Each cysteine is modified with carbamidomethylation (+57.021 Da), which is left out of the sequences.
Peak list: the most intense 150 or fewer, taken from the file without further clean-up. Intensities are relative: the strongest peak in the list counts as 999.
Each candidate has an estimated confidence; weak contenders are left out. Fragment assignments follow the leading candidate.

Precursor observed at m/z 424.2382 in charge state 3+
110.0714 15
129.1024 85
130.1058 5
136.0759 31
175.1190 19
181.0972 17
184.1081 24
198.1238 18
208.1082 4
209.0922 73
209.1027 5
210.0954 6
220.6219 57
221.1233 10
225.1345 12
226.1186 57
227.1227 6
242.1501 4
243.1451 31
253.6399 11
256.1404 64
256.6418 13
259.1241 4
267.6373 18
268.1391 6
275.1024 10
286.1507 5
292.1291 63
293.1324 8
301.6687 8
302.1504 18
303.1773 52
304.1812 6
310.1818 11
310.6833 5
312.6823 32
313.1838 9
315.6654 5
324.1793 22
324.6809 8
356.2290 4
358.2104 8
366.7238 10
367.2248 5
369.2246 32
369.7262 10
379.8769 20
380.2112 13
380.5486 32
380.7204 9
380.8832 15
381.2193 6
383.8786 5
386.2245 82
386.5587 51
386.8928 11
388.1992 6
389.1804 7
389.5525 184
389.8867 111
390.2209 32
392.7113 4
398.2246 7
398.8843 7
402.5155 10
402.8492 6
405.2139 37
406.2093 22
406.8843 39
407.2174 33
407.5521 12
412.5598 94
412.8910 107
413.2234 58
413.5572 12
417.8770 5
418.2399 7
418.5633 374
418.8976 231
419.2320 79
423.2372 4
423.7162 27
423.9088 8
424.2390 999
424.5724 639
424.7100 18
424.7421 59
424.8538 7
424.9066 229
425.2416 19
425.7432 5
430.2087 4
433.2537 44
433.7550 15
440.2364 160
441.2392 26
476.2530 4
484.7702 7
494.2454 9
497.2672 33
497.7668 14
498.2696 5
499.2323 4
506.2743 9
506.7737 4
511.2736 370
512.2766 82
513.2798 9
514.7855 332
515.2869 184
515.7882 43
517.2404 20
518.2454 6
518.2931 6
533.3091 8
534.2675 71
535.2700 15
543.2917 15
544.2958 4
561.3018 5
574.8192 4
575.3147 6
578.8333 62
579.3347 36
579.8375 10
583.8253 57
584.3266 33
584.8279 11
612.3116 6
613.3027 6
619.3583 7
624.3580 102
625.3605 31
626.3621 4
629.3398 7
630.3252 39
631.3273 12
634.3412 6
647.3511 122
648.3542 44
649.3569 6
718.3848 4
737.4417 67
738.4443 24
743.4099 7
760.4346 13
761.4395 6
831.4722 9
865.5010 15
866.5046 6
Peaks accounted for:
  175.1190 y1
  303.1773 y2
  440.2364 y3
  220.6219 y3²⁺
  511.2736 y4
  256.1404 y4²⁺
  624.3580 y5
  312.6823 y5²⁺
  737.4417 y6
  369.2246 y6²⁺
  865.5010 y7
  433.2537 y7²⁺
  514.7855 y8²⁺
  578.8333 y9²⁺
  386.2245 y9³⁺
  243.1451 b2
  406.2093 b3
  534.2675 b4
  267.6373 b4²⁺
  647.3511 b5
  324.1793 b5²⁺
  760.4346 b6
  380.7204 b6²⁺
  831.4722 b7
  484.7702 b8²⁺
  286.1507 y2-NH3
  494.2454 y4-NH3
  506.2743 y8-NH3²⁺
  225.1345 b2-H2O
  226.1186 b2-NH3
  388.1992 b3-H2O
  389.1804 b3-NH3
  517.2404 b4-NH3
  259.1241 b4-NH3²⁺
  629.3398 b5-H2O
  630.3252 b5-NH3
  315.6654 b5-NH3²⁺
  743.4099 b6-NH3
  476.2530 b8-NH3²⁺
  619.3583 a5
  418.2399 prec-H2O³⁺
  418.5633 prec-NH3³⁺
  424.2390 prec³⁺
  209.1027 int. AH
  242.1501 int. QL
  292.1291 int. YQ
  405.2139 int. YQL
  533.3091 int. KYQL
  110.0714 Imm-H
  136.0759 Imm-Y
  221.1233 y3²⁺ isotope
  227.1227 b2-NH3 isotope
  256.6418 y4²⁺ isotope
  268.1391 b4²⁺ isotope
  293.1324 int. YQ isotope
  304.1812 y2 isotope
  313.1838 y5²⁺ isotope
  324.6809 b5²⁺ isotope
  369.7262 y6²⁺ isotope
  381.2193 b6²⁺ isotope
  386.5587 y9³⁺ isotope
  386.8928 y9³⁺ 2nd isotope
  418.8976 prec-NH3³⁺ isotope
  419.2320 prec-NH3³⁺ 2nd isotope
  424.5724 prec³⁺ isotope
  433.7550 y7²⁺ isotope
  441.2392 y3 isotope
  506.7737 y8-NH3²⁺ isotope
  512.2766 y4 isotope
  513.2798 y4 2nd isotope
  515.2869 y8²⁺ isotope
  515.7882 y8²⁺ 2nd isotope
  518.2454 b4-NH3 isotope
  535.2700 b4 isotope
  579.3347 y9²⁺ isotope
  579.8375 y9²⁺ 2nd isotope
  625.3605 y5 isotope
  626.3621 y5 2nd isotope
  631.3273 b5-NH3 isotope
  648.3542 b5 isotope
  649.3569 b5 2nd isotope
  738.4443 y6 isotope
  761.4395 b6 isotope
  866.5046 y7 isotope
Match: NKYQLIAHQR
Assignment confidence: very strong
Not ruled out: none close
Molecular formula: C56H91N19O15
Calculated mass: 1269.6942 Da
Precursor error: -1.1 ppm
Explained intensity: 75%
Backbone bonds with an ion: 9 of 9
Order taken from the database: none

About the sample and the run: Sample conditions: run type: standard. Peptides were fragmented with HCD. Source: synthetic peptides.